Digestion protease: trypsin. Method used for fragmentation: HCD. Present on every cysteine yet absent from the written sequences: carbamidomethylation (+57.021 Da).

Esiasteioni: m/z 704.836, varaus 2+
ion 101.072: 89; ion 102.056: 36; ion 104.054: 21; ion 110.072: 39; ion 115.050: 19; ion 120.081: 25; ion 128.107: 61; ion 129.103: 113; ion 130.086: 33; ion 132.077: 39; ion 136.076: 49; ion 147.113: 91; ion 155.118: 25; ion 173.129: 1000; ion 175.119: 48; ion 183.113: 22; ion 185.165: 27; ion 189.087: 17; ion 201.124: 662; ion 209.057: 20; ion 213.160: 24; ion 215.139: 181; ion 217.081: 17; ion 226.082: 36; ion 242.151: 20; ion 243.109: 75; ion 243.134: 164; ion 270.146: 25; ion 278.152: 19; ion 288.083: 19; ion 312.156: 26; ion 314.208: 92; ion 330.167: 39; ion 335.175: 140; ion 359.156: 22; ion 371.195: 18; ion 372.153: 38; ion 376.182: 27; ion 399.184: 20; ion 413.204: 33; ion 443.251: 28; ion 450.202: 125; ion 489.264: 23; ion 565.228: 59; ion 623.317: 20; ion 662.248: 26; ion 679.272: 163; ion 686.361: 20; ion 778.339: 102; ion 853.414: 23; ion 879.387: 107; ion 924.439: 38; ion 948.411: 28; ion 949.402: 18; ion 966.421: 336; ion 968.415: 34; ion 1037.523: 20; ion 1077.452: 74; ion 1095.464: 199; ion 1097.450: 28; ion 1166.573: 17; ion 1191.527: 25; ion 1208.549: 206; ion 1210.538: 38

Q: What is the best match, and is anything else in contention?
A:
1. TVLESTVNDDGMK (0.99)

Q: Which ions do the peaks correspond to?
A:
- imm E, 102.06
- imm M, 104.05
- y1-H2O, 129.10
- y1-NH3, 130.09
- y1, 147.11
- a2, 173.13
- b2-H2O, 183.11
- int VL-CO, 185.17
- int ST, 189.09
- b2, 201.12
- int VL, 213.16
- int LE-CO, 215.14
- int ES, 217.08
- int LE, 243.13
- y2, 278.15
- int DDG, 288.08
- int LES-H2O, 312.16
- b3, 314.21
- int LES, 330.17
- y3, 335.18
- b4, 443.25
- y4, 450.20
- y5, 565.23
- y6-NH3, 662.25
- y6, 679.27
- y7, 778.34
- y8, 879.39
- y9-H2O, 948.41
- y9-NH3, 949.40
- y9, 966.42
- y10-H2O, 1077.45
- y10, 1095.46
- y11-NH3, 1191.53
- y11, 1208.55

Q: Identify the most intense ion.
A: The identity of the m/z 173.129 peak is a2: the first 2 residues (TV), charge 1+, minus CO.

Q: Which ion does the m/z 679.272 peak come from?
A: At m/z 679.272: y6, corresponding to the last 6 residues (NDDGMK), charge 1+.

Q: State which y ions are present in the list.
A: y1, y2, y3, y4, y5, y6, y7, y8, y9, y10 and y11.